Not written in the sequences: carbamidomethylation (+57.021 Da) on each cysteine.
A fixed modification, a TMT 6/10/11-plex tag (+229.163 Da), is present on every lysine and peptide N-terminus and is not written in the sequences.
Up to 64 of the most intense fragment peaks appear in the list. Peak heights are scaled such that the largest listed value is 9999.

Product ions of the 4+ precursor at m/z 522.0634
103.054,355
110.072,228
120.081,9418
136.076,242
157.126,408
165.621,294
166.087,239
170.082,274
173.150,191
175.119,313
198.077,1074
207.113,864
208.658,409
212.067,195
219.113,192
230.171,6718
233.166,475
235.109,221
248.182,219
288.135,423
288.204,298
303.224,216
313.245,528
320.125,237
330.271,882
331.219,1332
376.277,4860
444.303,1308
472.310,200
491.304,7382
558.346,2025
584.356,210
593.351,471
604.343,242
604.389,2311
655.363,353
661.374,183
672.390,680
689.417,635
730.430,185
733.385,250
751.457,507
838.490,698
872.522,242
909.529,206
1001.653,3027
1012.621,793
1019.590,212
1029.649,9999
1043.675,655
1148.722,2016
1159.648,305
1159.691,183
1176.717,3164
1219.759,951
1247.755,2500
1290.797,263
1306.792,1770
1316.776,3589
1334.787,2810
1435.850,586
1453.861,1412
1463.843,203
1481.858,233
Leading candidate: TLNNKFASFIDK
Posterior probability: 99%
Modified residues: only the fixed ones | Formula: C88[13C]12H160N19[15N]3O25 | Calculated monoisotopic mass: 2084.2239 Da | Precursor error: +0.3 ppm | Intensity explained: 86% | Bonds covered: 11 of 11 | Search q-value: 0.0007 | Residues the ladder does not order: none
Assigned peaks: y1+ (376.277), y2+ (491.304), y3+ (604.389), y4+ (751.457), y5+ (838.490), y6+ (909.529), b1+ (331.219), b2+ (444.303), b3+ (558.346), b4+ (672.390), b5+ (1029.649), b6+ (1176.717), b7+ (1247.755), b8+ (1334.787), b9+ (1481.858), b4-NH3+ (655.363), b5-NH3+ (1012.621), b6-NH3+ (1159.691), b8-H2O+ (1316.776), b9-H2O+ (1463.843), a1+ (303.224), a5+ (1001.653), a6+ (1148.722), a7+ (1219.759), a8+ (1306.792), a9+ (1453.861), int. SF-CO (207.113), int. FA (219.113), int. SF (235.109), int. NK (472.310), imm(F) (120.081), tag ion (230.171)

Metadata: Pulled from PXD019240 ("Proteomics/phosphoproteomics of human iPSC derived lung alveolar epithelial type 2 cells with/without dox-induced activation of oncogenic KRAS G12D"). The biological material was derived from Homo sapiens. The sample: strain: iPSC line with NKX2-1 GFP and SFTPC tdTomato reporters; material: iPSC-derived alveolar epithelial type 2 cells; genotype: doxycycline-inducible KRAS G12D in AAVS1; extract: whole proteome; tmt mix: doxycycline vs vehicle. Enzyme: trypsin. The measurements were made on Q Exactive HF-X. Note that fragments of known charge are reported as if singly charged.